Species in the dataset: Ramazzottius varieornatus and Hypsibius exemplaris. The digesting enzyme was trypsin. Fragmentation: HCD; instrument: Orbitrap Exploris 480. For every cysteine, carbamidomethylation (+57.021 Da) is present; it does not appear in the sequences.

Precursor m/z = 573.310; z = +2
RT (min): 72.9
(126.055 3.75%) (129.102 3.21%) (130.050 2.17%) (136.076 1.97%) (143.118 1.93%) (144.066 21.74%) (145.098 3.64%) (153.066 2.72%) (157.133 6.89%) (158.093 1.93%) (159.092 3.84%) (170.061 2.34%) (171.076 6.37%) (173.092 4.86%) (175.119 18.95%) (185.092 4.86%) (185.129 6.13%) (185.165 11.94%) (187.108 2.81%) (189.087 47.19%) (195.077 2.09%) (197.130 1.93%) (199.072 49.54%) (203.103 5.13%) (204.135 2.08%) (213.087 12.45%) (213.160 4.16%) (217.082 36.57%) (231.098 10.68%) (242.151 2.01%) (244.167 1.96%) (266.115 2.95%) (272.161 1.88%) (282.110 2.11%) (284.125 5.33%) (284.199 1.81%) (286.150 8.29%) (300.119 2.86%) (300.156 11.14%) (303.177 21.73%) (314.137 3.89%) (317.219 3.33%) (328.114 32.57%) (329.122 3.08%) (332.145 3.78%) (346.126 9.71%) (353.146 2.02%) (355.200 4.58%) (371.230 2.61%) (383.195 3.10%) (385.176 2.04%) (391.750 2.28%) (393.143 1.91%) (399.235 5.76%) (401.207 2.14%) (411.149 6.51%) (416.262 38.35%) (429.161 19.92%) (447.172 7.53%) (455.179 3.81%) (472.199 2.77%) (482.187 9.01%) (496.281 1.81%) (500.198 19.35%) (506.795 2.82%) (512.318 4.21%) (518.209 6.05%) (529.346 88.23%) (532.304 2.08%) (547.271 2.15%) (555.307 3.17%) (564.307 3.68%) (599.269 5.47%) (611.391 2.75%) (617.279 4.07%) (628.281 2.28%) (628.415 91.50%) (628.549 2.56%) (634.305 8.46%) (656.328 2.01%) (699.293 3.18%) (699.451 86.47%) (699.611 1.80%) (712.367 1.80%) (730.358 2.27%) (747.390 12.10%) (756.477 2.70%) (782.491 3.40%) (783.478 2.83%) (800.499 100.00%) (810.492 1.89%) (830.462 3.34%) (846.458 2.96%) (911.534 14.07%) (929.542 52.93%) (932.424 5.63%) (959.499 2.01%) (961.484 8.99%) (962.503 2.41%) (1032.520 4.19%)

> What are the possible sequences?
{"DTETAVLIQR": 0.99}

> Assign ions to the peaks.
| m/z | ion |
|---|---|
| 175.119 | y1 |
| 303.177 | y2 |
| 416.262 | y3 |
| 529.346 | y4 |
| 628.415 | y5 |
| 699.451 | y6 |
| 800.499 | y7 |
| 929.542 | y8 |
| 217.082 | b2 |
| 346.126 | b3 |
| 447.172 | b4 |
| 518.209 | b5 |
| 617.279 | b6 |
| 730.358 | b7 |
| 158.093 | y1-NH3 |
| 286.150 | y2-NH3 |
| 399.235 | y3-NH3 |
| 512.318 | y4-NH3 |
| 611.391 | y5-NH3 |
| 782.491 | y7-H2O |
| 783.478 | y7-NH3 |
| 391.750 | y7-H2O 2+ |
| 911.534 | y8-H2O |
| 506.795 | y9-H2O 2+ |
| 199.072 | b2-H2O |
| 328.114 | b3-H2O |
| 429.161 | b4-H2O |
| 500.198 | b5-H2O |
| 599.269 | b6-H2O |
| 189.087 | a2 |
| 564.307 | parent-H2O 2+ |
| 145.098 | int TA-CO |
| 173.092 | int TA |
| 185.165 | int VL-CO |
| 203.103 | int TE-CO |
| 213.087 | int TE-H2O |
| 213.160 | int VL |
| 231.098 | int TE |
| 242.151 | int IQ |
| 272.161 | int TAV |
| 284.199 | int AVL |
| 314.137 | int TET-H2O |
| 332.145 | int TET |
| 401.207 | int ETAV |

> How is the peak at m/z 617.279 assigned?
At m/z 617.279: b6, corresponding to the first 6 residues (DTETAV), charge 1+.

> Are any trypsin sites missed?
Count: 0.

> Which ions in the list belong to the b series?
b2, b3, b4, b5, b6 and b7.